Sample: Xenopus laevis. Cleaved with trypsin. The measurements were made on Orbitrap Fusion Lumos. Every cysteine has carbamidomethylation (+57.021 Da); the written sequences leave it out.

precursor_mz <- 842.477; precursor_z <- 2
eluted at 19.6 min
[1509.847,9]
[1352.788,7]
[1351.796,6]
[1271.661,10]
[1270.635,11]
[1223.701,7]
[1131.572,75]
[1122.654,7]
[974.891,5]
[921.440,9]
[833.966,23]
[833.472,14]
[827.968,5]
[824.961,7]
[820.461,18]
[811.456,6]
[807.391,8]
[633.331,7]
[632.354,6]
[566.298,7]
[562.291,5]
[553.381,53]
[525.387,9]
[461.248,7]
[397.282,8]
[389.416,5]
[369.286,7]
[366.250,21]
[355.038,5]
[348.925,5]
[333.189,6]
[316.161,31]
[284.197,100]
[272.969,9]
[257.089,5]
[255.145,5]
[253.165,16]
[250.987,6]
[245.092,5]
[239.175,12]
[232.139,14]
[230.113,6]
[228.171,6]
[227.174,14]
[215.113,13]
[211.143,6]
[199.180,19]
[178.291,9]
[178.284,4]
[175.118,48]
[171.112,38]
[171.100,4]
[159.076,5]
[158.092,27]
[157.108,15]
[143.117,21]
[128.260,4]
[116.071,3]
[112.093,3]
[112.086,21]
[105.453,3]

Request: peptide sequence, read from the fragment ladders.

Neutral mass 1682.939 Da (precursor m/z 842.477, 2+).

y ladder (C-terminus first), start = water + proton (19.018):
y1 175.118: +156.100 = R
y2 232.139: +57.021 = G
y3 333.189: +101.050 = T
y? 461.248: +128.059 = a gap, perhaps Q, or A + G
y? 562.291: +101.043 = T
y? 633.331: +71.040 = A
y? 807.391: +174.060 = a mass that would fit S + S
y? 921.440: +114.049 = N
y? 1131.572: +210.132 = a gap, perhaps L/I + P
Gap from the last y ion to MH+: 552.37 = residues left unassigned

Here is the b series, read from the N-terminus and starting from a proton (1.007):
b2 171.112: +170.105 = a gap, perhaps A + V, or G + L/I
b3 284.197: +113.085 = L/I
b4 397.282: +113.085 = L/I
b5 553.381: +156.099 = R
b? 1122.654: +569.273 = residues left unassigned
b? 1223.701: +101.047 = T
b? 1509.847: +286.146 = residues left unassigned
MH+ less water exceeds the last b ion by 156.09, corresponding to R

Sequence with mass gaps: (170.105 Da)LLR(210.132 Da)N(174.060 Da)AT(128.059 Da)TGR. L is written for L/I.

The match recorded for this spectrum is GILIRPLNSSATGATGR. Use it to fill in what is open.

GI accounts for the 170.105 gap (calc. 170.106).
PL accounts for the 210.132 gap (calc. 210.137).
SS accounts for the 174.060 gap (calc. 174.064).
GA accounts for the 128.059 gap (calc. 128.059).
Whole peptide: calculated 1682.943 Da, measured 1682.939.

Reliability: 99%
What each peak is:
- imm. R-NH3, 112.086
- a2, 143.117
- y1-H2O, 157.108
- y1-NH3, 158.092
- internal SA, 159.076
- b2, 171.112
- y1, 175.118
- internal IL-CO, 199.180
- internal PL, 211.143
- y2-NH3, 215.113
- internal IL, 227.174
- internal ATG, 230.113
- y2, 232.139
- b3, 284.197
- y3-NH3, 316.161
- y3, 333.189
- a4, 369.286
- b4, 397.282
- y5, 461.248
- a5, 525.387
- b5, 553.381
- y6, 562.291
- y12++, 566.298
- b13-NH3++, 632.354
- y7, 633.331
- y9, 807.391
- p-H2O++, 833.472
- p-NH3++, 833.966
- y10, 921.440
- b11, 1122.654
- y12, 1131.572
- b12, 1223.701
- y13-NH3, 1270.635
- b14, 1351.796
- b14 isotope, 1352.788
- b16, 1509.847